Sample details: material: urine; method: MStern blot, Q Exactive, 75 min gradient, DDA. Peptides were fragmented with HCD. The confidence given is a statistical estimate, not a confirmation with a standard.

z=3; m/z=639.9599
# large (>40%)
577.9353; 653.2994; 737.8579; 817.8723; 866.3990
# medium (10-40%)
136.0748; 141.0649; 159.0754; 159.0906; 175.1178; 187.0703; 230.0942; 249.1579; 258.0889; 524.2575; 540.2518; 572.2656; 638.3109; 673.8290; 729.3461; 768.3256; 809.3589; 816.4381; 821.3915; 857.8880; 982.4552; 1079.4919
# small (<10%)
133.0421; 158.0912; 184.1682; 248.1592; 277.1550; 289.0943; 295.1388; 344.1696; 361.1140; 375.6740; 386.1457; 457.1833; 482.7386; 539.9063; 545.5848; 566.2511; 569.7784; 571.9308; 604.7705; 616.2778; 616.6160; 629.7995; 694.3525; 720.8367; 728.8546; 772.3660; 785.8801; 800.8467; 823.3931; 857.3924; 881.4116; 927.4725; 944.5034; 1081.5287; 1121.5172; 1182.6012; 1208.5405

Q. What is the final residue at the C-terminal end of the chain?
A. R, arginine.

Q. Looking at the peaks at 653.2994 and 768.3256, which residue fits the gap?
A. Observed difference: 115.0262. Matching residue: aspartate (D). Residue mass: 115.0269.

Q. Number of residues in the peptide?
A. Number of residues: 15.

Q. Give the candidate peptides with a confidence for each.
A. ADPC[+57.0215]QAHRTLDEYWR
ID confidence: 0.99
Close rivals: nothing close

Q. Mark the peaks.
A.
133.0421: imm. C(cam)
136.0748: imm. Y
158.0912: y_1-NH3
159.0754: a_2
159.0906: imm. W
175.1178: y_1
187.0703: b_2
230.0942: internal PC[+57.0215]-CO
258.0889: internal PC[+57.0215]
289.0943: internal C[+57.0215]Q
344.1696: y_2-NH3
386.1457: internal PC[+57.0215]Q
457.1833: internal PC[+57.0215]QA
524.2575: y_3
545.5848: y_12^3
569.7784: y_8^2
577.9353: y_13^3
616.2778: y_14^3
616.6160: y_14^3 M+1
629.7995: y_9-NH3^2
638.3109: y_9^2
653.2994: y_4
673.8290: y_10^2
728.8546: y_11-H2O^2
729.3461: y_11-NH3^2
737.8579: y_11^2
768.3256: y_5
809.3589: y_12-NH3^2
817.8723: y_12^2
857.3924: y_13-H2O^2
857.8880: y_13-NH3^2
866.3990: y_13^2
881.4116: y_6
982.4552: y_7